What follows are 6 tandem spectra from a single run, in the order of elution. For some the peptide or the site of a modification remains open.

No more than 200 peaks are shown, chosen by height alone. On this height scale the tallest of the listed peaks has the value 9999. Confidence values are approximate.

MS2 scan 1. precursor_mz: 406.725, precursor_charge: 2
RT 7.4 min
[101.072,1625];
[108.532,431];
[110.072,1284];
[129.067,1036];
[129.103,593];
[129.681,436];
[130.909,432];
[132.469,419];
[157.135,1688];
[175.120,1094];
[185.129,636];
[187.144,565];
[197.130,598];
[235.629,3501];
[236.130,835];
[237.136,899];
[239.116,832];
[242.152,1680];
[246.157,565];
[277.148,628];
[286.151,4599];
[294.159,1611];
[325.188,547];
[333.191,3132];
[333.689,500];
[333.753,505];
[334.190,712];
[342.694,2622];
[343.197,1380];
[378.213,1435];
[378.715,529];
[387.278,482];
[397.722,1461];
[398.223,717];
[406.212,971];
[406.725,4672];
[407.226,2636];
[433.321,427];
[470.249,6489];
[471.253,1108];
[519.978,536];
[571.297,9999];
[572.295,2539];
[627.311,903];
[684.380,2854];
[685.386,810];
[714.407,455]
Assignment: GALTHSAR (0.99)
Mods: none | Formula: C33H57N13O11 | Share of listed intensity explained: 81%
Assignments: a2 at 101.072, imm(H) at 110.072, b2 at 129.067, internal AL-CO at 157.135, y1 at 175.120, internal AL at 185.129, y4²⁺ at 235.629, y4²⁺ isotope at 236.130, internal TH at 239.116, b3 at 242.152, y2 at 246.157, y5-H2O²⁺ at 277.148, y5²⁺ at 286.151, b4-H2O at 325.188, y3 at 333.191, y6²⁺ at 342.694, y6²⁺ isotope at 343.197, y7²⁺ at 378.213, y7²⁺ isotope at 378.715, p-H2O²⁺ at 397.722, p-H2O²⁺ isotope at 398.223, p²⁺ at 406.725, p²⁺ isotope at 407.226, y4 at 470.249, y4 isotope at 471.253, y5 at 571.297, y6 at 684.380, y6 isotope at 685.386

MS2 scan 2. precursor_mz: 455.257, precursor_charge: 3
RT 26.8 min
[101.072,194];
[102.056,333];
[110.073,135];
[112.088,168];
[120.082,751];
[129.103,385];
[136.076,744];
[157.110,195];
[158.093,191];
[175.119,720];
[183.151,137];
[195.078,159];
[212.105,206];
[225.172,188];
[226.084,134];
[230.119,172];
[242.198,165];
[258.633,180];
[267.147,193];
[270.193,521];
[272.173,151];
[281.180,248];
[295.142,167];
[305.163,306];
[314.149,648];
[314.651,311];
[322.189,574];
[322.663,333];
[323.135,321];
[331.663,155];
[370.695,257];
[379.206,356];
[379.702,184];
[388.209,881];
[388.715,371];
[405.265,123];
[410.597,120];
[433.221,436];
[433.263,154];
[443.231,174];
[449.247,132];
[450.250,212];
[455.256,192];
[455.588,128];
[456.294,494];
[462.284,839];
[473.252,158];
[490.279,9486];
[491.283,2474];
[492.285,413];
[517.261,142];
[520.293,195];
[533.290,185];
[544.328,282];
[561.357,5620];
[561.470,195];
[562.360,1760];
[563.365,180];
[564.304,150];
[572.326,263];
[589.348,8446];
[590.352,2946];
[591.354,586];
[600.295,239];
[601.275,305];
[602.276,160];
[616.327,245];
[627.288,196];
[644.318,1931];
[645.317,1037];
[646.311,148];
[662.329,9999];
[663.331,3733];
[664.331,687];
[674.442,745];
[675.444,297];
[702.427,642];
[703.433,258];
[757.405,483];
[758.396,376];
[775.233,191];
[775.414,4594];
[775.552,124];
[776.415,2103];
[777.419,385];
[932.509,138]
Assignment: RIYGVLET(-18.01)QFR (0.85)
Mods: dehydration on T8 | Formula: C63H98N18O16 | Share of listed intensity explained: 90%
Assignments: imm(Q) at 101.072, imm(E) at 102.056, imm(R-NH3) at 112.088, imm(F) at 120.082, imm(Y) at 136.076, y1-H2O at 157.110, y1-NH3 at 158.093, y1 at 175.119, internal T(-18.01)Q at 212.105, a2 at 242.198, y4-NH3²⁺ at 258.633, y4²⁺ at 267.147, b2 at 270.193, y2-NH3 at 305.163, y2 at 322.189, y5-H2O²⁺ at 322.663, y5²⁺ at 331.663, y6-H2O²⁺ at 379.206, y6-NH3²⁺ at 379.702, y6²⁺ at 388.209, a3 at 405.265, y3-NH3 at 433.221, b3 at 433.263, p-H2O³⁺ at 449.247, y3 at 450.250, p³⁺ at 455.256, p³⁺ isotope at 455.588, a4 at 462.284, b4-NH3 at 473.252, b4 at 490.279, b4 isotope at 491.283, b4 2nd isotope at 492.285, y4 at 533.290, a5 at 561.357, a5 isotope at 562.360, a5 2nd isotope at 563.365, b5-NH3 at 572.326, b5 at 589.348, b5 isotope at 590.352, b5 2nd isotope at 591.354, y5-H2O at 644.318, y5-H2O isotope at 645.317, y5 at 662.329, y5 isotope at 663.331, y5 2nd isotope at 664.331, a6 at 674.442, a6 isotope at 675.444, b6 at 702.427, b6 isotope at 703.433, y6-H2O at 757.405, y6-NH3 at 758.396, y6 at 775.414, y6 isotope at 776.415, y6 2nd isotope at 777.419

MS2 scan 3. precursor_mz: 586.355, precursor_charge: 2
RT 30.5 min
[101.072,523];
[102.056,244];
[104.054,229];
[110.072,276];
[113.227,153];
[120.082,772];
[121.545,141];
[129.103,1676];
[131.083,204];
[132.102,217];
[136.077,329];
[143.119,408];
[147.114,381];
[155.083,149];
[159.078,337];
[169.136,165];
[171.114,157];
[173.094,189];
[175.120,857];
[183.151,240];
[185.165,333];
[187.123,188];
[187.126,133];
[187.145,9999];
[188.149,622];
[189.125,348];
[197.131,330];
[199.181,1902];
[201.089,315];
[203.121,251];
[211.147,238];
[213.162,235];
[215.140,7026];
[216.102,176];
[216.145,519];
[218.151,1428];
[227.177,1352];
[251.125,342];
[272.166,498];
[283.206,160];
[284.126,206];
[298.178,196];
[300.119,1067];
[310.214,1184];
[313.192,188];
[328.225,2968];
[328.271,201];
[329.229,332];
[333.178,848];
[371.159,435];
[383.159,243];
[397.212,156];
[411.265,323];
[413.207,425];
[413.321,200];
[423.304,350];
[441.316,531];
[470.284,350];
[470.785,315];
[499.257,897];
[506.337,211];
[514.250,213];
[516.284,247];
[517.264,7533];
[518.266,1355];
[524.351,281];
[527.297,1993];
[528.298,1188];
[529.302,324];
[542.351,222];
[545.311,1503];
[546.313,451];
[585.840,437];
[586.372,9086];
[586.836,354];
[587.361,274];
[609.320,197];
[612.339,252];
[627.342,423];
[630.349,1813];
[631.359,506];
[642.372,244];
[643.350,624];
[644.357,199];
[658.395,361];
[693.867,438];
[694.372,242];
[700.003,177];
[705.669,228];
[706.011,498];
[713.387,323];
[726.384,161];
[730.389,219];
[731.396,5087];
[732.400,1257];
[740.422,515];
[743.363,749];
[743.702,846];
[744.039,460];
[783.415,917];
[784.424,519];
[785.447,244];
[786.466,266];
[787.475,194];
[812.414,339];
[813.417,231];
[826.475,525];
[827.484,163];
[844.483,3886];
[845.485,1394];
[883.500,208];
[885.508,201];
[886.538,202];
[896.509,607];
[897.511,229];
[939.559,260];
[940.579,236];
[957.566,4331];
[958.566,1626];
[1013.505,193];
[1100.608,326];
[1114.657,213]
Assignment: TLIITEKPSVA (0.99)
Mods: none | Formula: C53H94N12O17 | Share of listed intensity explained: 47%
Assignments: imm(E) at 102.056, y2-H2O at 171.114, a2 at 187.145, a2 isotope at 188.149, y2 at 189.125, b2-H2O at 197.131, internal LI-CO at 199.181, b2 at 215.140, b2 isotope at 216.145, internal LI at 227.177, b3-H2O at 310.214, b3 at 328.225, b3 isotope at 329.229, y9-H2O²⁺ at 470.284, y9-H2O²⁺ isotope at 470.785, b5-H2O at 524.351, y6-H2O at 612.339, y6 at 630.349, y7-H2O at 713.387, y7 at 731.396, y7 isotope at 732.400, y8-H2O at 826.475, y8-H2O isotope at 827.484, y8 at 844.483, y8 isotope at 845.485, y9-H2O at 939.559, y9 at 957.566, y9 isotope at 958.566

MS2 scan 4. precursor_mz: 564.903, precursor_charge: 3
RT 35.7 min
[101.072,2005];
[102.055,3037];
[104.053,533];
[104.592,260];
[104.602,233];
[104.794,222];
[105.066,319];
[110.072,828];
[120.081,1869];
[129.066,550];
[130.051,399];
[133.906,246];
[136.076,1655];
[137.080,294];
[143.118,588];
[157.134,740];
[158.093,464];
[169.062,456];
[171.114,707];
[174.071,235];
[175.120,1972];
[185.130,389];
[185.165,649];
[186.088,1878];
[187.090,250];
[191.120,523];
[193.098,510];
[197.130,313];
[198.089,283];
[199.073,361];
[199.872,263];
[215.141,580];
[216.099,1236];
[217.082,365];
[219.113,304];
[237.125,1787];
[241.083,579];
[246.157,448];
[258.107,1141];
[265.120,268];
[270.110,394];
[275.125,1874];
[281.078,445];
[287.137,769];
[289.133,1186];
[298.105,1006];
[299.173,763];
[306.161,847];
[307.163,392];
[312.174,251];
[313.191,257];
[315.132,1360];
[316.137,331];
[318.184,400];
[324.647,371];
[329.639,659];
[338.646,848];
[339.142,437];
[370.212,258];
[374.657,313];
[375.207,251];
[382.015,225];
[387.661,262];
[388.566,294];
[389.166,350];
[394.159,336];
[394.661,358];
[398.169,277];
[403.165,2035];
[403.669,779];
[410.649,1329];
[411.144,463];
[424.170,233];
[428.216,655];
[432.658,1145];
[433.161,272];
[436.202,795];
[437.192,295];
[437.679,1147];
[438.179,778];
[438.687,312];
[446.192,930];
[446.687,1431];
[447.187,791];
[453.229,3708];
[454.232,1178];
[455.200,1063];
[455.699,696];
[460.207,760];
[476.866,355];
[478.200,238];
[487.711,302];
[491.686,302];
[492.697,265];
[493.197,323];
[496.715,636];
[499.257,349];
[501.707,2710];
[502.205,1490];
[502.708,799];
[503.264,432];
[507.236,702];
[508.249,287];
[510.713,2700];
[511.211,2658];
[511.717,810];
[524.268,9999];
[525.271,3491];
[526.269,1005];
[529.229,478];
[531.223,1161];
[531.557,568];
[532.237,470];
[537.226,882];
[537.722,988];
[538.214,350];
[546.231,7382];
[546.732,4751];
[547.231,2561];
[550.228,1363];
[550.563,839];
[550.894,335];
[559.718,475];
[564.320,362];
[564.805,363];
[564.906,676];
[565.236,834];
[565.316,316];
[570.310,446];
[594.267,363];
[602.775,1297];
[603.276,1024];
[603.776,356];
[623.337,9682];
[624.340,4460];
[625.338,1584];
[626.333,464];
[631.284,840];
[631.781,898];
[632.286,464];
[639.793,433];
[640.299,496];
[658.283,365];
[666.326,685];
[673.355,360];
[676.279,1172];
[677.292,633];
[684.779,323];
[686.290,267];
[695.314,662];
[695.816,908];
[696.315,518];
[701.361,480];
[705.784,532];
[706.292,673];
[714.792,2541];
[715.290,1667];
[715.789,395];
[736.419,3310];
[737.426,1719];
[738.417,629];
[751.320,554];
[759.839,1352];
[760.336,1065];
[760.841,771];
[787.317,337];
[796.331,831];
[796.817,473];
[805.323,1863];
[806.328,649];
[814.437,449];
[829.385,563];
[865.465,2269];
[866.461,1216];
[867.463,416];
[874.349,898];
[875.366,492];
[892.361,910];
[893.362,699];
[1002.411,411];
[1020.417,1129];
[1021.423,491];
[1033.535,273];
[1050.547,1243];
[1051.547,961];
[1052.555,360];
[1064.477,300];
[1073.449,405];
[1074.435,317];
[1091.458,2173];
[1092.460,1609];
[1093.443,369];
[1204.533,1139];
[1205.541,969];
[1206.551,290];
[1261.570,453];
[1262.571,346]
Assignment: unidentified

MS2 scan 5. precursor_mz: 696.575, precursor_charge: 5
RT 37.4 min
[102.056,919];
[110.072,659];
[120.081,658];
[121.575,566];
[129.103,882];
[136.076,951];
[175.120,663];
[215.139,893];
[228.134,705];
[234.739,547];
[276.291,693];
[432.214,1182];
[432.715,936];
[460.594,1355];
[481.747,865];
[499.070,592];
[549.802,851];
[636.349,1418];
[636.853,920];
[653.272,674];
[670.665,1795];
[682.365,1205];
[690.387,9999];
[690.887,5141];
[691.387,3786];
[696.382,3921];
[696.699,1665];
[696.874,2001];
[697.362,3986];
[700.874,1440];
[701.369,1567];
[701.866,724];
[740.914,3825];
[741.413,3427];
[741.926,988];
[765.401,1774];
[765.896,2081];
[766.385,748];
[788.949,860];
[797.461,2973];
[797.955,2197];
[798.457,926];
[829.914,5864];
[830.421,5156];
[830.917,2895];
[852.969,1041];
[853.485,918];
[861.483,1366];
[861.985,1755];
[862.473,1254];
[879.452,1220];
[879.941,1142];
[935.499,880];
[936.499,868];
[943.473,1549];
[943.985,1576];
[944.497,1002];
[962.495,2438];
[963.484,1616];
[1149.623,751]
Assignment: RYGYSVHVPVLEEEVQLTPALPVGE(+14.02)EELRR (0.10); else RYGYSVHVPVLEEEVQLTPALPVGEE(+14.02)ELRR (0.10); else RYGYSVHVPVLEEEVQLTPALPVGEEE(+14.02)LRR (0.10); else RYGYSVHVPVLEEEVQLTPALPVGEEELR(+14.02)R (0.10)
Too few site-determining ions to place the modification firmly.
Assignments (best match): imm(E) at 102.056, imm(H) at 110.072, imm(Y) at 136.076, y1 at 175.120, internal LT at 215.139, internal VQ at 228.134, b7²⁺ at 432.214, b7²⁺ isotope at 432.715, y12³⁺ at 460.594, b8²⁺ at 481.747, y9²⁺ at 549.802, b11²⁺ at 636.349, b11²⁺ isotope at 636.853, y12²⁺ at 690.387, y12²⁺ isotope at 690.887, y12²⁺ 2nd isotope at 691.387, b12²⁺ at 700.874, y13²⁺ at 740.914, y13²⁺ isotope at 741.413, b13²⁺ at 765.401, y14-NH3²⁺ at 788.949, y14²⁺ at 797.461, b14²⁺ at 829.914, b14²⁺ isotope at 830.421, b14²⁺ 2nd isotope at 830.917, y15-NH3²⁺ at 852.969, y15²⁺ at 861.483, y15²⁺ isotope at 861.985, b15²⁺ at 879.452, b16²⁺ at 943.473, b8 at 962.495

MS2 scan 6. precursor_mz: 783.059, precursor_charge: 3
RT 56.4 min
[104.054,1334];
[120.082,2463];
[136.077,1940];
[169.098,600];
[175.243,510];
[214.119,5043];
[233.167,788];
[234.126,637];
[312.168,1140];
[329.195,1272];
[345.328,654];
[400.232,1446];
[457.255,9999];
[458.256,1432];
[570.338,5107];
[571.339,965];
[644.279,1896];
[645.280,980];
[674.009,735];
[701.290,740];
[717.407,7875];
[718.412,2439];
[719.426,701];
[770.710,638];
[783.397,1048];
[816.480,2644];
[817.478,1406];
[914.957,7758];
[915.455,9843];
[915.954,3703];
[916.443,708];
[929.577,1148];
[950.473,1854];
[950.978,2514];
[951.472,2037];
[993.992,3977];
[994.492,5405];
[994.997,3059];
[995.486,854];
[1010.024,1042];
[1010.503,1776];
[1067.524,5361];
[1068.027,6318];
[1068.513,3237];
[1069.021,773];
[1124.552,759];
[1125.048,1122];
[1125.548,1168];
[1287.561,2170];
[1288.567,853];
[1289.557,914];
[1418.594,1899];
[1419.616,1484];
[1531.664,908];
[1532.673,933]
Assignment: VNFSAPEEIYDMLVFIGAPGR and a sodium ion in place of a proton (+21.982 Da), position not fixed by the fragments (0.90)
Assignments: imm(M) at 104.054, imm(F) at 120.082, imm(Y) at 136.077, internal AP at 169.098, b2 at 214.119, y3-NH3 at 312.168, y3 at 329.195, y4 at 400.232, y5 at 457.255, y5 isotope at 458.256, y6 at 570.338, y6 isotope at 571.339, y7 at 717.407, y7 isotope at 718.412, y8 at 816.480, y8 isotope at 817.478, y16²⁺ at 914.957, y16²⁺ isotope at 915.455, y16²⁺ 2nd isotope at 915.954, y9 at 929.577, y17²⁺ at 950.473, y17²⁺ isotope at 950.978, y17²⁺ 2nd isotope at 951.472, y18²⁺ at 993.992, y18²⁺ isotope at 994.492, y18²⁺ 2nd isotope at 994.997, y19²⁺ at 1067.524, y19²⁺ isotope at 1068.027, y20²⁺ at 1124.552, y20²⁺ isotope at 1125.048, y20²⁺ 2nd isotope at 1125.548, b11 at 1287.561, b11 isotope at 1288.567, b12 at 1418.594, b13 at 1531.664, b13 isotope at 1532.673

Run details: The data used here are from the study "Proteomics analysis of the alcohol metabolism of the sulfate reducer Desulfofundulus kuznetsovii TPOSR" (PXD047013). The material is from Desulfofundulus sp. TPOSR. Recorded for this sample: strain: TPOSR (DSM 110707); genome: GCF_011393055.1; material: cells; treatment: lactate (20 mM) as electron donor; time: mid-exponential phase. Proteins were subjected to digestion with trypsin. Instrument used: Orbitrap Exploris 480. Fragmentation used: HCD.